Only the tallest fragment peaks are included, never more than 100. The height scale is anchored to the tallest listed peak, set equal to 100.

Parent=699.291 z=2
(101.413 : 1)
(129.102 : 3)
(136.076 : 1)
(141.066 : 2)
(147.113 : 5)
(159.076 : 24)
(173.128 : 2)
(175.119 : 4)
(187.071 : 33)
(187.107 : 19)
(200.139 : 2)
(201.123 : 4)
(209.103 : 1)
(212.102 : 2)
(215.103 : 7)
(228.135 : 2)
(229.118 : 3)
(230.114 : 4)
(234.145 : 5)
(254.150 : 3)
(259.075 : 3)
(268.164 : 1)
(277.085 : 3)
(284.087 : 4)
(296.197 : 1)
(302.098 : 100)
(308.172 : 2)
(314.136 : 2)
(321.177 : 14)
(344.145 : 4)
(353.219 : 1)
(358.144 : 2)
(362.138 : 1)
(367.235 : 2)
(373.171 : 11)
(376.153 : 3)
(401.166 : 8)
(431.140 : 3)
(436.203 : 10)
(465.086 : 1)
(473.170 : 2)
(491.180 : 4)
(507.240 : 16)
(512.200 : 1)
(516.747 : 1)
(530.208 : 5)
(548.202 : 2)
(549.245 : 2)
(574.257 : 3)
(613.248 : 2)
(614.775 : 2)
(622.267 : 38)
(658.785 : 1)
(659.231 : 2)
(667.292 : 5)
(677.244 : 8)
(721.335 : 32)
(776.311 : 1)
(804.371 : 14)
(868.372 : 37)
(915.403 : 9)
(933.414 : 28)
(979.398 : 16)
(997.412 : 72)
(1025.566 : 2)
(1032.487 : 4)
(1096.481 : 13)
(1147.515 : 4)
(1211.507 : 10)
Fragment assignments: 147.11 [y1 +K], 234.15 [y2 +S], 321.18 [y3 +S], 436.20 [y4 +D], 507.24 [y5 +A], 622.27 [y6 +D], 721.34 [y7 +V], 868.37 [y8 +M[Oxidation]], 997.41 [y9 +E], 1096.48 [y10 +V], 1211.51 [y11 +D], 187.07 [b2 +DA], 302.10 [b3 +D], 401.17 [b4 +V], 530.21 [b5 +E], 677.24 [b6 +M[Oxidation]], 776.31 [b7 +V], 129.10 [y1-H2O], 804.37 [y8-CH4SO], 933.41 [y9-CH4SO], 979.40 [y9-H2O], 1032.49 [y10-CH4SO], 1147.52 [y11-CH4SO], 284.09 [b3-H2O], 512.20 [b5-H2O], 613.25 [b6-CH4SO], 659.23 [b6-H2O], 159.08 [a2], 373.17 [a4], 667.29 [precursor-CH4SO 2+], 187.11 [internal DV-CO], 201.12 [internal VE-CO], 215.10 [internal DV], 229.12 [internal VE], 259.08 [internal EM[Oxidation]-H2O], 277.09 [internal EM[Oxidation]], 344.15 [internal DVE], 358.14 [internal VEM[Oxidation]-H2O], 362.14 [internal M[Oxidation]VD], 376.15 [internal VEM[Oxidation]], 491.18 [internal DVEM[Oxidation]]
Proposed sequence: DADVEM[Oxidation]VDADSSK, probability 0.99
Modified residues: oxidation on M6
Molecular formula: C54H88N14O27S
Calculated mass: 1396.5664 Da
Share of listed intensity explained: 90%
Bonds covered: 11 of 12
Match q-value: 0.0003
Order not shown by the fragments: D1-A2

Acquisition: Material from Nicotiana benthamiana was analysed. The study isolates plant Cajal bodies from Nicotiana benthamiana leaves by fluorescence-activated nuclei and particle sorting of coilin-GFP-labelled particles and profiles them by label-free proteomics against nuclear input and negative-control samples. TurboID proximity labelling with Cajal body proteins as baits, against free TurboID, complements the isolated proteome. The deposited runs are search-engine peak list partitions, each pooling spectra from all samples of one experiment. Recorded for this sample: material: leaf nuclear fractions and isolated Cajal bodies; extract: fluorescence-activated sorted nuclei and particles, crosslink reversed; method: label-free, Orbitrap Exploris 480, top20 HCD; pooled peak list. Proteins were digested with trypsin. These are deconvoluted peaks, so an ion of higher charge, the precursor included, can appear at its 1+ m/z.